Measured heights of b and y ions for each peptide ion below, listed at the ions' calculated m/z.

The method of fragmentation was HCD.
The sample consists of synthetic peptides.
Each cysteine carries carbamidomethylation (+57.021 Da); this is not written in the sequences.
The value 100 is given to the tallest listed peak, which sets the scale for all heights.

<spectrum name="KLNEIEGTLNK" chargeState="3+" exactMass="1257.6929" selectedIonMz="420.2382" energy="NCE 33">
<peak_mz>147.113 242.186 261.156 356.229 374.240 475.287 485.272 532.309 598.356 661.352</peak_mz>
<rel>100 16 53 20 20 9 65 46 15 33</rel>
<label>"y1" "b2" "y2" "b3" "y3" "y4" "b4" "y5" "b5" "y6"</label>
</spectrum>

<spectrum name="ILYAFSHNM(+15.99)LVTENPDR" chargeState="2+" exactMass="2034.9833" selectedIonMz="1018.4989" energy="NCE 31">
<peak_mz>175.119 227.175 387.199 390.239 461.276 501.242 608.344 630.284 671.314 695.376 714.830 731.332 788.365 823.883 830.400 832.435 873.930 905.415 943.484 946.478 961.957 1090.520 1093.514 1204.563 1206.598 1305.666 1341.622 1428.654 1575.722 1649.799</peak_mz>
<rel>77 49 61 64 32 68 5 19 40 5 31 100 51 47 47 18 52 87 40 24 24 22 8 57 16 24 31 39 16 8</rel>
<label>"y1" "b2" "y3" "b3" "b4" "y4" "b5" "y5" "y11++" "b6" "y12++" "y6" "y13++" "y14++" "y7" "b7" "b15++" "y15++" "y8" "b8" "y16++" "y9" "b9" "y10" "b10" "b11" "y11" "y12" "y13" "b14"</label>
</spectrum>

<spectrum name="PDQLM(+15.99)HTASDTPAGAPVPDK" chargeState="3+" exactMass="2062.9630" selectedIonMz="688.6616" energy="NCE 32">
<peak_mz>147.113 213.087 262.140 341.146 359.193 369.666 420.189 426.235 454.230 455.708 476.759 499.224 555.314 556.737 601.265 607.261 626.351 683.372 719.817 732.360 738.324 754.409 839.372 851.462 910.409 983.962 1112.468 1154.569 1213.515</peak_mz>
<rel>12 16 7 10 100 5 13 42 5 5 3 7 30 26 6 10 5 25 4 4 7 25 6 47 4 4 6 7 7</rel>
<label>"y1" "b2" "y2" "b3" "y3" "b6++" "b7++" "y9++" "b4" "b8++" "y10++" "b9++" "y5" "b10++" "b5" "b11++" "y6" "y7" "b14++" "y15++" "b6" "y8" "b7" "y9" "b8" "y19++" "b10" "y12" "b11"</label>
</spectrum>